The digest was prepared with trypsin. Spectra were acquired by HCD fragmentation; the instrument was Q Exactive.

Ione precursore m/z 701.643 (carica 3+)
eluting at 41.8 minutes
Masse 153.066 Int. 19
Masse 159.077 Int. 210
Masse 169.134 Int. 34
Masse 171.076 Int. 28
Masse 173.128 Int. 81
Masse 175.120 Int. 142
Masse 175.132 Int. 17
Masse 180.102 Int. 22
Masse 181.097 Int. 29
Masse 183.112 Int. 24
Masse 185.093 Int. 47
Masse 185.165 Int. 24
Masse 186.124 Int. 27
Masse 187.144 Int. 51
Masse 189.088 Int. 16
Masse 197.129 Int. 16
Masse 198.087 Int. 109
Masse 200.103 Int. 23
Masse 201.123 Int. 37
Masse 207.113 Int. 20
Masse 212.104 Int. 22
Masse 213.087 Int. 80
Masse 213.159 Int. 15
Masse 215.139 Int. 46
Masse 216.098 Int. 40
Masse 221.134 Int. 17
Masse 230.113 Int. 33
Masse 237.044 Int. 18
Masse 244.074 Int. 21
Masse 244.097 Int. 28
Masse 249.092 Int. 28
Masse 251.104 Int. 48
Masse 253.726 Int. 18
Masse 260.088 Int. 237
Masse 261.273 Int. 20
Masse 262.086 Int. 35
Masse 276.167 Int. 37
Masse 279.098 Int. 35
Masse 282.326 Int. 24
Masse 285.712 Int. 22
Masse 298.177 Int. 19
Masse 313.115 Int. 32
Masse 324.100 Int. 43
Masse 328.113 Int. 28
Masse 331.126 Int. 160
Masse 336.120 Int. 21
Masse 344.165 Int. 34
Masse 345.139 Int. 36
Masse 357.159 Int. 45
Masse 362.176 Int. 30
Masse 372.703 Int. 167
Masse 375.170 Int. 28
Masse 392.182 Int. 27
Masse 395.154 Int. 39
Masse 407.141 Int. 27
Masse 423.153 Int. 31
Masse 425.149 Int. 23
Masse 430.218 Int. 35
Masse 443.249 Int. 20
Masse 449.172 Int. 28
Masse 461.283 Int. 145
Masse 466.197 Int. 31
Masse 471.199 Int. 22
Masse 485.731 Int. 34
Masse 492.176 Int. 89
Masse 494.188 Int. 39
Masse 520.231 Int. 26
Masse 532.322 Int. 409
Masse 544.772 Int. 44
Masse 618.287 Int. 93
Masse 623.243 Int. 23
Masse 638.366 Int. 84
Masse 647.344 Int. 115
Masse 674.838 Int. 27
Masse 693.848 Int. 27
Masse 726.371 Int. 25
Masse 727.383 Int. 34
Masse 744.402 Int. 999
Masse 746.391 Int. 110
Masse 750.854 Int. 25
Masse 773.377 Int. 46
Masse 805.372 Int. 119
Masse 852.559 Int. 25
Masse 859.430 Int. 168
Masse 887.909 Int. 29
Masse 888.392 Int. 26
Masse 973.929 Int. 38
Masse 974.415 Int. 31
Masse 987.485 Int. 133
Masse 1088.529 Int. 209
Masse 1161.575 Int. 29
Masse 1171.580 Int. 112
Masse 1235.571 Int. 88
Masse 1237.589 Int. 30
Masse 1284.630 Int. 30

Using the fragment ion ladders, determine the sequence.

The precursor m/z of 701.643 at charge 3+ translates to a neutral mass of 2101.907 Da.

y series, C-terminal residue first, counted from water plus a proton (19.018):
y1 175.120: +156.102 = R
y2 276.167: +101.047 = T
y4 461.283: +185.116 = a gap, perhaps G + K
y5 532.322: +71.039 = A
y6 647.344: +115.022 = D
y7 744.402: +97.058 = P
y8 859.430: +115.028 = D
y9 987.485: +128.055 = Q
y10 1088.529: +101.044 = T
y11 1235.571: +147.042 = M(+15.99)
The whole peptide (MH+) lies 867.34 above the last y ion, matching an unread stretch

The b series is read from the N-terminus and starts from a proton (1.007):
b2 159.077: +158.070 = a gap, perhaps A + S, or G + T
b3 216.098: +57.021 = G
b4 331.126: +115.028 = D
b5 494.188: +163.062 = Y

The complement of y 1235.571 lies 374.16 from b 494.188: an unread stretch

These steps get as far as [gap 158.070]GDY[gap 374.16]M(ox)TQDPDA[gap 185.116]TR, leaving the gaps open.

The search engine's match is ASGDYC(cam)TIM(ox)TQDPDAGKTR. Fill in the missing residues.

AS weighs 158.069, for the gap of 158.070.
C(cam)TI weighs 374.162, for the gap of 374.16.
GK weighs 185.116, for the gap of 185.116.
Its calculated mass is 2101.904 Da, and the precursor gives 2101.907.

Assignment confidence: 99%
Identified fragments: 159.077 [b2], 175.120 [y1], 185.093 [internal DP-CO], 186.124 [internal GK], 187.144 [internal TI-CO], 197.129 [internal TI-H2O], 198.087 [b3-H2O], 212.104 [internal TQ-H2O], 213.087 [internal DP], 215.139 [internal TI], 216.098 [b3], 230.113 [internal TQ], 244.074 [internal C(cam)T-H2O], 249.092 [internal M(ox)T], 251.104 [internal DY-CO], 260.088 [internal SGD], 262.086 [internal C(cam)T], 276.167 [y2], 279.098 [internal DY], 313.115 [b4-H2O], 324.100 [internal YC(cam)], 328.113 [internal DPD], 331.126 [b4], 336.120 [internal GDY], 344.165 [internal TIM(ox)-H2O], 345.139 [internal TQD], 357.159 [internal C(cam)TI-H2O], 362.176 [internal TIM(ox)], 372.703 [y7^2], 375.170 [internal C(cam)TI], 407.141 [internal YC(cam)T-H2O], 423.153 [internal SGDY], 425.149 [internal YC(cam)T], 430.218 [y8^2], 461.283 [y4], 466.197 [a5], 485.731 [y9-NH3^2], 492.176 [internal M(ox)TQD], 494.188 [b5], 532.322 [y5], 544.772 [y10^2], 618.287 [y11^2], 647.344 [y6], 674.838 [y12^2], 727.383 [y7-NH3], 744.402 [y7], 773.377 [y14-CH4SO^2], 805.372 [y14^2], 859.430 [y8], 987.485 [y9], 1088.529 [y10], 1171.580 [y11-CH4SO], 1235.571 [y11]